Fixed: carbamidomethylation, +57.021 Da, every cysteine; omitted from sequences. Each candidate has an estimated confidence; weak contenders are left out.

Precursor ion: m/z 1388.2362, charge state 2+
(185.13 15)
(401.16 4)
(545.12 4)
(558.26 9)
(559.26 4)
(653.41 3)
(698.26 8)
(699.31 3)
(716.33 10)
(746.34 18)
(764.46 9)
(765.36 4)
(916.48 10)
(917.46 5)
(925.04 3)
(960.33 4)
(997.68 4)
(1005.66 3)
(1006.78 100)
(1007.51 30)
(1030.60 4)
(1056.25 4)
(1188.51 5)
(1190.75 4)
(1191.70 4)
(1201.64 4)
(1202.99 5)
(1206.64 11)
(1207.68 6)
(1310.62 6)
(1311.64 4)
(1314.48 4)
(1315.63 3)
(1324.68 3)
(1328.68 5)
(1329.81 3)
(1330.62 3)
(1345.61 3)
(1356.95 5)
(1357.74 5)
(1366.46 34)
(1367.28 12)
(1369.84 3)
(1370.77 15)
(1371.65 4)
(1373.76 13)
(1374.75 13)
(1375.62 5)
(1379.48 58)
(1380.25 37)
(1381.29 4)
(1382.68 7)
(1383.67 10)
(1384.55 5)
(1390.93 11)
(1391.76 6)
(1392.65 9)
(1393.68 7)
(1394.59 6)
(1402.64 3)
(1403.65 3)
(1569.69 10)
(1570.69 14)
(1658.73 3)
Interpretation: unknown

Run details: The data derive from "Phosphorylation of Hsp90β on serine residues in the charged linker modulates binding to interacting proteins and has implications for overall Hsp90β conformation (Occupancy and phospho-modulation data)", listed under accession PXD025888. The specimen is from Homo sapiens. Mass spectrometer used: Orbitrap Fusion. The fragment scans are low resolution (about ±0.5 m/z).